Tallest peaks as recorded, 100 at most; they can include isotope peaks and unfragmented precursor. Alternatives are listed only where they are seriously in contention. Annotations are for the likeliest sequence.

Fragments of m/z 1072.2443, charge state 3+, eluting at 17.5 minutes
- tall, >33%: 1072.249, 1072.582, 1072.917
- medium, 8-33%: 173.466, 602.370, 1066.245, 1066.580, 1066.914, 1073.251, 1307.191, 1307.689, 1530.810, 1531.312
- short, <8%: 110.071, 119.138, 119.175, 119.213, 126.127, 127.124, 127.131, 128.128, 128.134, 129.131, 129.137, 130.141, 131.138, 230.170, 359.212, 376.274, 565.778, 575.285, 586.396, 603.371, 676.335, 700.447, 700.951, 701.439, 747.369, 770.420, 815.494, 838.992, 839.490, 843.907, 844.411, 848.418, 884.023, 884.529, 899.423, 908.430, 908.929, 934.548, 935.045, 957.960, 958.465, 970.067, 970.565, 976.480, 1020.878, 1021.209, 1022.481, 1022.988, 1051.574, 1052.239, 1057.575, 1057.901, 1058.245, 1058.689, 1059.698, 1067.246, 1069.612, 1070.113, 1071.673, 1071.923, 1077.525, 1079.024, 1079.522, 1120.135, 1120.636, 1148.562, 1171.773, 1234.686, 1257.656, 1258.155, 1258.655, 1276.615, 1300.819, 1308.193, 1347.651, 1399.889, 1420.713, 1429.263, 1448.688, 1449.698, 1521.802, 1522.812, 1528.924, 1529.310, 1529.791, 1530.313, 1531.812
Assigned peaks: 376.274 (y1); 602.370 (y3); 701.439 (y4); 1058.689 (y5); 1171.773 (y6); 586.396 (y6^2+); 1300.819 (y7); 1399.889 (y8); 700.447 (y8^2+); 1528.924 (y9); 815.494 (y10^2+); 884.023 (y11^2+); 934.548 (y12^2+); 970.067 (y13^2+); 1069.612 (y15^2+); 1120.135 (y16^2+); 1234.686 (y18^2+); 359.212 (b1); 575.285 (b3); 676.335 (b4); 747.369 (b5); 848.418 (b6); 976.480 (b7); 1077.525 (b8); 1148.562 (b9); 1276.615 (b10); 1347.651 (b11); 1448.688 (b12); 843.907 (b14^2+); 908.430 (b15^2+); 957.960 (b16^2+); 1022.481 (b17^2+); 1079.024 (b18^2+); 1257.656 (b19^2+); 1307.191 (b20^2+); 899.423 (b15-H2O^2+); 1420.713 (a12); 1066.245 (precursor-H2O^3+); 1072.249 (precursor^3+); 110.071 (imm. H); 230.170 (whole tag); 126.127 (reporter ion); 127.124 (reporter ion); 127.131 (reporter ion); 128.128 (reporter ion); 128.134 (reporter ion); 129.131 (reporter ion); 129.137 (reporter ion); 130.141 (reporter ion); 131.138 (reporter ion); 603.371 (y3 isotope); 700.951 (y8^2+ isotope); 844.411 (b14^2+ isotope); 884.529 (y11^2+ isotope); 908.929 (b15^2+ isotope); 935.045 (y12^2+ isotope); 958.465 (b16^2+ isotope); 970.565 (y13^2+ isotope); 1022.988 (b17^2+ isotope); 1059.698 (y5 isotope); 1066.580 (precursor-H2O^3+ isotope); 1066.914 (precursor-H2O^3+ 2nd isotope); 1067.246 (precursor-H2O^3+ 3rd isotope); 1070.113 (y15^2+ isotope); 1072.582 (precursor^3+ isotope); 1072.917 (precursor^3+ 2nd isotope); 1073.251 (precursor^3+ 3rd isotope); 1079.522 (b18^2+ isotope); 1120.636 (y16^2+ isotope); 1258.155 (b19^2+ isotope); 1258.655 (b19^2+ 2nd isotope); 1307.689 (b20^2+ isotope); 1308.193 (b20^2+ 2nd isotope); 1449.698 (b12 isotope)
Possible peptides:
#1 [+229.1629]-ESETATQTAQATHTEVEIK[+229.1629]VPEK[+229.1629], highly likely
Mods: a TMT 6/10/11-plex tag on the N-terminus, a TMT 6/10/11-plex tag on K19 and a TMT 6/10/11-plex tag on K23; Calculated monoisotopic mass: 3213.7337 Da; Intensity explained: 85%; Backbone bonds with an ion: 20 of 22; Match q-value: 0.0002

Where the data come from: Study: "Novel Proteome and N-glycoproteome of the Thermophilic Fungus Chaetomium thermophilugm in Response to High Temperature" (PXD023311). The sample is from Thermochaetoides thermophila. Sample conditions: strain: CGMCC 3.17990; material: mycelium; medium: CCM medium; time: 3 days growth; temperature: 30, 50 and 55 °C mixed in one TMT set; fraction: 9. The digesting enzyme was trypsin. Acquisition: HCD on Q Exactive Plus.